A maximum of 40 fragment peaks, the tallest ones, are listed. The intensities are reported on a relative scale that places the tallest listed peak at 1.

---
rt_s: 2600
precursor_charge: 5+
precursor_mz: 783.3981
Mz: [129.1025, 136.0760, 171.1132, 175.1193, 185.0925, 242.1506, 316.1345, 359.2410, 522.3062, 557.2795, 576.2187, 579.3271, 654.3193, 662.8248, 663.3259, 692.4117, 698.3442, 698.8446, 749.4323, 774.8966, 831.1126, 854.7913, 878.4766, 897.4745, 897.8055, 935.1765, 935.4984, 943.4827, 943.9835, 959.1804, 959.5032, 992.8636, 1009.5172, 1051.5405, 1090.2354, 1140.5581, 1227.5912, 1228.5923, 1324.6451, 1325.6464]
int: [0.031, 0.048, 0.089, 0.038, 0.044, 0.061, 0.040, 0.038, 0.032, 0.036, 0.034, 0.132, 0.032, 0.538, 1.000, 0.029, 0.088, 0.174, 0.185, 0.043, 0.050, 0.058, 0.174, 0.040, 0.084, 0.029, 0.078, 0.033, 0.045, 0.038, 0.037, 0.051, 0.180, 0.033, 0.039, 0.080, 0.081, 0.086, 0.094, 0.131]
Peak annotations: {"y16 2+": 943.4827, "y23 3+": 897.4745, "y24 3+ +L": 935.1765, "y1-H2O": 129.1025, "Y immonium": 136.0760, "y23 3+ iso1": 897.8055, "y16 2+ iso1": 943.9835}
Proposed sequence: ISENAMYETALEAYILSKPDEKDREDVLNEVLSK
Estimated confidence: 60%
Alternative assignments: anything else 40%
Precursor neutral mass: 3911.954 Da

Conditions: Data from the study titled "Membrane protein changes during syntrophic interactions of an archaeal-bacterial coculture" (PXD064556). Species in the dataset: Nitratidesulfovibrio vulgaris str. Hildenborough and Methanococcus maripaludis S2. Cleavage enzyme: trypsin. For these measurements the instrument was Orbitrap Exploris 480 and fragmentation was done by HCD.